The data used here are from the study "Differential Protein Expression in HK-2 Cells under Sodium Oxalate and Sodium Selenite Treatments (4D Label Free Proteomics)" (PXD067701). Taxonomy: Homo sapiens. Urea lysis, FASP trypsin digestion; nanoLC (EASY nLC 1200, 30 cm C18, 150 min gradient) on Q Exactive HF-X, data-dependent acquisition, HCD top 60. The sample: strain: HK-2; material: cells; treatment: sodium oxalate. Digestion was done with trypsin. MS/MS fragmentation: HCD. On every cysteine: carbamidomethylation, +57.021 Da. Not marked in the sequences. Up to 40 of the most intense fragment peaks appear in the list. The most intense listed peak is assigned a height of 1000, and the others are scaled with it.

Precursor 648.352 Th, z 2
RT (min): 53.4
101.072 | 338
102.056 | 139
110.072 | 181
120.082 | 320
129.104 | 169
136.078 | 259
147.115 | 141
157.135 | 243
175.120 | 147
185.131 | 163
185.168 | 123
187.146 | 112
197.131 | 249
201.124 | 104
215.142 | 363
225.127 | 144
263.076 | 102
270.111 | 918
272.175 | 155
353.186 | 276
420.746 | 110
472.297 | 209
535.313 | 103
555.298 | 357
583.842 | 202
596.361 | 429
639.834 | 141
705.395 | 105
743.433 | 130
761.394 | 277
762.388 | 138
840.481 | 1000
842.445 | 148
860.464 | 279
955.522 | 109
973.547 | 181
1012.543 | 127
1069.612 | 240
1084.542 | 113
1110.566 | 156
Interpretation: QGHLVSSDLSPR
ID confidence: medium
Measured neutral mass: 1294.689 Da
Matched peaks: 101.072: a1 | 110.072: H immonium | 175.120: y1 | 272.175: y2 | 472.297: y4 | 535.313: b5 | 639.834: parent-NH3²⁺ | 761.394: y7 | 842.445: y8-H2O | 860.464: y8 | 955.522: y9-H2O | 973.547: y9